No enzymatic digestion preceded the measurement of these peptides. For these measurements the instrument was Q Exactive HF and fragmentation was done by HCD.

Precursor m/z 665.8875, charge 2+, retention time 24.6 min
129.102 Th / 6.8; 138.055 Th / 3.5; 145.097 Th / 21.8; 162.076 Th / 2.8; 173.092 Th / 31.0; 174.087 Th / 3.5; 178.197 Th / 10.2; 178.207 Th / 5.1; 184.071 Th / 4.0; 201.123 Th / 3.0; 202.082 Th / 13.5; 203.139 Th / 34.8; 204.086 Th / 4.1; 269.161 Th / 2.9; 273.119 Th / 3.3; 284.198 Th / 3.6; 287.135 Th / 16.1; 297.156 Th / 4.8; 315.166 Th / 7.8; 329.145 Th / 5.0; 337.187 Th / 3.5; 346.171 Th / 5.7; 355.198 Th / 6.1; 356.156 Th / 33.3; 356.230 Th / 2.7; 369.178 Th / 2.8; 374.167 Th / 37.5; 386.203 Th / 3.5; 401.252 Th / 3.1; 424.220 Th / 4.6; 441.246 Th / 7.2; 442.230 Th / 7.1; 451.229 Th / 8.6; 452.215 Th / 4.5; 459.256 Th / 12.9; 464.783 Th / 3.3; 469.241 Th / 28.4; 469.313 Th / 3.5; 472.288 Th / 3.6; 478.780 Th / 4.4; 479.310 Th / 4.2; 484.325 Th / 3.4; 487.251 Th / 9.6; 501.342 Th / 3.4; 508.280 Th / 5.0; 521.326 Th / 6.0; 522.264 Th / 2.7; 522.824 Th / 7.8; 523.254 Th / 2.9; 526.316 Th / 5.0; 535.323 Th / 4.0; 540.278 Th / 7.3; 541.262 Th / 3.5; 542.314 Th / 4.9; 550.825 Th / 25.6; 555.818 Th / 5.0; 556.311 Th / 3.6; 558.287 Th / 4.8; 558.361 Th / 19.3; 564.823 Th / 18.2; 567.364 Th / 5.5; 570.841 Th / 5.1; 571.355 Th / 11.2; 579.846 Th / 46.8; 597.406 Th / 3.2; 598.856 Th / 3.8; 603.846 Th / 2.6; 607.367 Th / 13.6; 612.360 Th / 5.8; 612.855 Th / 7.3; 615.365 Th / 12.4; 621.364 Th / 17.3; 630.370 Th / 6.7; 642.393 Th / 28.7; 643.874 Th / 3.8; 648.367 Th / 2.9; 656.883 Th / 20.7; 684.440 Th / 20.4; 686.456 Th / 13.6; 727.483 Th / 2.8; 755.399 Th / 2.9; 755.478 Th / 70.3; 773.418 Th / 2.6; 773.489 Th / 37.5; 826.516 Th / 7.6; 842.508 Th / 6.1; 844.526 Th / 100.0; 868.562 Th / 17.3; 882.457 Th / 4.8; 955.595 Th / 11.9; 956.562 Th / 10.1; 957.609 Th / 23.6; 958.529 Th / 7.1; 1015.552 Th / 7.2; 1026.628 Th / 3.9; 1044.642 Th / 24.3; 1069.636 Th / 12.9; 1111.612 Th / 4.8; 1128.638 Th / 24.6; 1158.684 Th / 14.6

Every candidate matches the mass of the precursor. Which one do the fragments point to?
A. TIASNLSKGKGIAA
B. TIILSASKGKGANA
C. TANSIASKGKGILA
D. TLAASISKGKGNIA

C (TANSIASKGKGILA).

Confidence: secure, 99%
What each peak is: 203.139 (y2+); 501.342 (y5+); 558.361 (y6+); 686.456 (y7+); 773.489 (y8+); 844.526 (y9+); 957.609 (y10+); 479.310 (y10++); 1044.642 (y11+); 522.824 (y11++); 1158.684 (y12+); 579.846 (y12++); 615.365 (y13++); 173.092 (b2+); 287.135 (b3+); 374.167 (b4+); 487.251 (b5+); 558.287 (b6+); 773.418 (b8+); 958.529 (b10+); 1015.552 (b11+); 508.280 (b11++); 1128.638 (b12+); 564.823 (b12++); 621.364 (b13++); 755.478 (y8-H2O+); 826.516 (y9-H2O+); 1026.628 (y11-H2O+); 570.841 (y12-H2O++); 356.156 (b4-H2O+); 469.241 (b5-H2O+); 540.278 (b6-H2O+); 541.262 (b6-NH3+); 755.399 (b8-H2O+); 1111.612 (b12-NH3+); 555.818 (b12-H2O++); 556.311 (b12-NH3++); 612.360 (b13-H2O++); 612.855 (b13-NH3++); 145.097 (a2+); 346.171 (a4+); 459.256 (a5+); 656.883 (parent-H2O++); 174.087 (int. NS-CO); 184.071 (int. NS-H2O); 201.123 (int. SI); 202.082 (int. NS); 273.119 (int. ANS); 284.198 (int. GIL); 297.156 (int. NSI-H2O); 315.166 (int. NSI); 356.230 (int. GKGI); 386.203 (int. ANSI); 401.252 (int. SKGK)